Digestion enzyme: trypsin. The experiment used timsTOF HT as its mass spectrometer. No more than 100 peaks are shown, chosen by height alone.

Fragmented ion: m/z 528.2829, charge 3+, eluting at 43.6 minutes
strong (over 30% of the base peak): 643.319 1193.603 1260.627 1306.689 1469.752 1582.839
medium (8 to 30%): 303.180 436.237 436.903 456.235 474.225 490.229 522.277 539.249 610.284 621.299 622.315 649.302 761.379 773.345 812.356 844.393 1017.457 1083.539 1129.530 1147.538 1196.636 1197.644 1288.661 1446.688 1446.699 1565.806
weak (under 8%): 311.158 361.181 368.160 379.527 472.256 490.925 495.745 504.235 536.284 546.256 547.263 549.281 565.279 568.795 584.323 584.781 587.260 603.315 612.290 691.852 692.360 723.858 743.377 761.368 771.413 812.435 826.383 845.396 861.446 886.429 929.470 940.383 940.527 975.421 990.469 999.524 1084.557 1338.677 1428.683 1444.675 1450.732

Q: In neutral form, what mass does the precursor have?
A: Result 1581.827 Da; calc: (m/z − 1.00728) × 3.

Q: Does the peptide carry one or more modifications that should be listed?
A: Modifications to report: none.

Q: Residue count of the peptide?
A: It contains 14 residues.

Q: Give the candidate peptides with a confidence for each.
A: LYLGHLDKPAGDQR
Confidence: secure
Alternative assignments: none found

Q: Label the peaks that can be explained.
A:
* 303.180 = y2
* 643.319 = y6
* 771.413 = y7
* 999.524 = y9
* 568.795 = y10^2+
* 1193.603 = y11
* 1306.689 = y12
* 436.237 = y12^3+
* 1469.752 = y13
* 584.323 = b5
* 812.435 = b7
* 940.527 = b8
* 522.277 = precursor-H2O^3+
* 1582.839 = precursor